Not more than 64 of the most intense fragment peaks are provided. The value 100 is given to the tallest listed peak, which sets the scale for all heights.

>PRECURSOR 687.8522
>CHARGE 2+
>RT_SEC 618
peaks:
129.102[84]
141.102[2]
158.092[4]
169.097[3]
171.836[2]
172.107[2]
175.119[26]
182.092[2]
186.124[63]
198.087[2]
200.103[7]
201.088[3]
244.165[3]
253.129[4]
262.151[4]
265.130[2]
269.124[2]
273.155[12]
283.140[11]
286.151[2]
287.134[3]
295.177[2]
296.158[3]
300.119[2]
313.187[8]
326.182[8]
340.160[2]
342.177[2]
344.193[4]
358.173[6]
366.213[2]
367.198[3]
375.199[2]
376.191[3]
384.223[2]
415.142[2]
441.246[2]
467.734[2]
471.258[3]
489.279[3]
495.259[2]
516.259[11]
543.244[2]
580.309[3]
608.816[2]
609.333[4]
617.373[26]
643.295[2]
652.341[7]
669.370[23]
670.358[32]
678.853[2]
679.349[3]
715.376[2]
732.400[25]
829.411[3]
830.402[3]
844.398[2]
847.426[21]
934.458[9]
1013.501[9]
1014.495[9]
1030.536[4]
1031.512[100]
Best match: ASGKPSDDKLNSR
Conf.: firm, 99%
Mods: none
Mass error: -0.0 ppm
Share of listed intensity explained: 60%
Bonds covered: 11 of 12
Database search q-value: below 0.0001
Protein match: Protein-glutamine gamma-glutamyltransferase 4 (Tgm4, Q8BZH1)
Residues: 441-453
Organism: Mus musculus
Stretches of unproven order: A1-S2
Ion assignments: 1031.512 (y(9)), 186.124 (int GK), 175.119 (y(1)), 617.373 (y(5)), 732.400 (y(6)), 847.426 (y(7)), 273.155 (int SGK), 516.259 (y(9) 2+), 934.458 (y(8)), 1013.501 (y(9)-H2O), 326.182 (b(4)-H2O), 313.187 (int KPS), 158.092 (y(1)-NH3), 344.193 (b(4)), 262.151 (y(2)), 830.402 (y(7)-NH3), 471.258 (int DKLN), 489.279 (y(4)), 580.309 (y(10) 2+), 376.191 (y(3)), 829.411 (y(7)-H2O), 679.349 (parent-H2O 2+ isotope), 198.087 (b(3)-H2O), 678.853 (parent-H2O 2+), 441.246 (b(5)), 715.376 (y(6)-NH3), 467.734 (y(8) 2+), 295.177 (int KPS-H2O), 608.816 (y(11) 2+), 543.244 (int PSDDK), 300.119 (int PSD)

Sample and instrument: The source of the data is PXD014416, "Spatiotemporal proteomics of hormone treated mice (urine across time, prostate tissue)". The biological source of the sample is Mus musculus. The sample: material: prostate; treatment: untreated; time: 8 weeks. Protease for the digest: trypsin. Spectra were acquired by HCD fragmentation; the instrument was Q Exactive.